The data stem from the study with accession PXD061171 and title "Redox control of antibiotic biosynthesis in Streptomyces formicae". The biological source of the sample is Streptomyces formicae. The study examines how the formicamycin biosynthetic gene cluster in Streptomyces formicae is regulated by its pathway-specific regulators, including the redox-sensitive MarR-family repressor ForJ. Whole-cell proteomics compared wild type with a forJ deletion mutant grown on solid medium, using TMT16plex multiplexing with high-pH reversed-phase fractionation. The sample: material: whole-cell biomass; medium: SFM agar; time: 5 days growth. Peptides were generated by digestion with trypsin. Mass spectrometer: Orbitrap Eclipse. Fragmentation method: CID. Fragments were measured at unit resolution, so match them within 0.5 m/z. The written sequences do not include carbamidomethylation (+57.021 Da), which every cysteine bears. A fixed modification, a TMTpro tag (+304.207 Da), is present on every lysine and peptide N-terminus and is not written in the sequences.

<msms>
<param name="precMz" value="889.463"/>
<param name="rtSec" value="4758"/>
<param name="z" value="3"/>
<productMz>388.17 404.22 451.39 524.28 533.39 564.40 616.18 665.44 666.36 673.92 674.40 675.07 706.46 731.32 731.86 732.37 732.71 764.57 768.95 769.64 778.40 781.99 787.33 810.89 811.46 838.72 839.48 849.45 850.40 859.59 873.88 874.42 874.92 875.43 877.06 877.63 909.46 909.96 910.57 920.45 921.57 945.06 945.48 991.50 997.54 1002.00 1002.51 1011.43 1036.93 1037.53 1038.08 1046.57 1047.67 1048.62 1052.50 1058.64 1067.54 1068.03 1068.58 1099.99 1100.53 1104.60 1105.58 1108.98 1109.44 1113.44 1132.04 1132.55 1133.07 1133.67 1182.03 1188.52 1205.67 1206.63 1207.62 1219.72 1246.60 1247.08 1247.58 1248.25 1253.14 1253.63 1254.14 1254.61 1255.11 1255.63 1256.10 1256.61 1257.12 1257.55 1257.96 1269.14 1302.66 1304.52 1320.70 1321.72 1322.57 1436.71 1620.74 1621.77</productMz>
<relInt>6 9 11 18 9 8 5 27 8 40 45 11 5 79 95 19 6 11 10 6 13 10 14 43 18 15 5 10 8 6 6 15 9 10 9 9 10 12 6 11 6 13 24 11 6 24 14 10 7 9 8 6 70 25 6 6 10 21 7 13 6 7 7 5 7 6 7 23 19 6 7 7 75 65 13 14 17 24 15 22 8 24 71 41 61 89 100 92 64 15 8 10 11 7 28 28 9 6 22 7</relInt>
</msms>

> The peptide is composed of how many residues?
Length: 23 residues.

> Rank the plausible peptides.
VELSGGIRDDDTLAAALATGCTR
Confidence in the match: very strong
Other possibilities: none close

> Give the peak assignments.
m/z 665.44: y(6)
m/z 778.40: y(7)
m/z 849.45: y(8)
m/z 920.45: y(9)
m/z 991.50: y(10)
m/z 1104.60: y(11)
m/z 1205.67: y(12)
m/z 1320.70: y(13)
m/z 1011.43: y(20)++
m/z 1068.03: y(21)++
m/z 1132.55: y(22)++
m/z 404.22: b(1)
m/z 533.39: b(2)
m/z 673.92: b(10)++
m/z 731.86: b(11)++
m/z 781.99: b(12)++
m/z 838.72: b(13)++
m/z 874.42: b(14)++
m/z 909.46: b(15)++
m/z 945.48: b(16)++
m/z 1037.53: b(18)++
m/z 1247.08: b(22)++
m/z 1058.64: y(21)-H2O++
m/z 1002.00: b(17)++ or y(20)-H2O++
m/z 666.36: y(6) isotope
m/z 921.57: y(9) isotope
m/z 1206.63: y(12) isotope
m/z 1321.72: y(13) isotope

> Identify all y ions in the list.
y6, y7, y8, y9, y10, y11, y12, y13, y20, y21 and y22.

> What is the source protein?
Phosphoribosyl isomerase A (priA, A0ABY3WVL3), residues 79 to 101.

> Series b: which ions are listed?
b1, b2, b10, b11, b12, b13, b14, b15, b16, b18 and b22.

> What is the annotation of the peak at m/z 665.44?
The peak at m/z 665.44 belongs to y(6), i.e. the last 6 residues (ATGCTR), charge 1+.